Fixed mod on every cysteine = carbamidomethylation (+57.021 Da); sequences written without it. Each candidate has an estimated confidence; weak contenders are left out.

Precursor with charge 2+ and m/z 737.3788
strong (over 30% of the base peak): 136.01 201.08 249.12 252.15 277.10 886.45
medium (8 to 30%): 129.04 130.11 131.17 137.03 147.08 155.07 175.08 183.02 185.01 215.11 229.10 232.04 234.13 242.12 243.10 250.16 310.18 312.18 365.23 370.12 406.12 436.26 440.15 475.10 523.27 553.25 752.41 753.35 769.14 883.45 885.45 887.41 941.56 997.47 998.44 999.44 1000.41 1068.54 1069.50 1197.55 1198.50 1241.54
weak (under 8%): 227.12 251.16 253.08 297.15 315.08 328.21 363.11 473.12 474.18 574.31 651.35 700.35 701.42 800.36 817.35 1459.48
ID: YLEANMTQSALPK[Label:13C(6)15N(2)]
Conf.: very high, 99%
Modified residues: a heavy SILAC label on K13; Mass error: +0.4 ppm; Share of listed intensity explained: 37%; Bonds covered: 11 of 12; Protein match: Obg-like ATPase 1 (OLA1, Q9NTK5); Protein positions: 282-294
Annotated peaks: 155.07 = y1, 252.15 = y2, 365.23 = y3, 436.26 = y4, 523.27 = y5, 651.35 = y6, 752.41 = y7, 883.45 = y8, 997.47 = y9, 1068.54 = y10, 1197.55 = y11, 277.10 = b2, 406.12 = b3, 234.13 = y2-H2O, 574.31 = b5-NH3, 249.12 = a2, 753.35 = y7+i, 1069.50 = y10+i, 1198.50 = y11+i

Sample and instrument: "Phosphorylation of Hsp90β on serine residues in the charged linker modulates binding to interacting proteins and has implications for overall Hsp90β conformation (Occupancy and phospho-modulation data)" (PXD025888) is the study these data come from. organism=Homo sapiens. Spectrometer: Orbitrap Fusion. Low-resolution MS/MS; allow 0.5 m/z on fragment masses.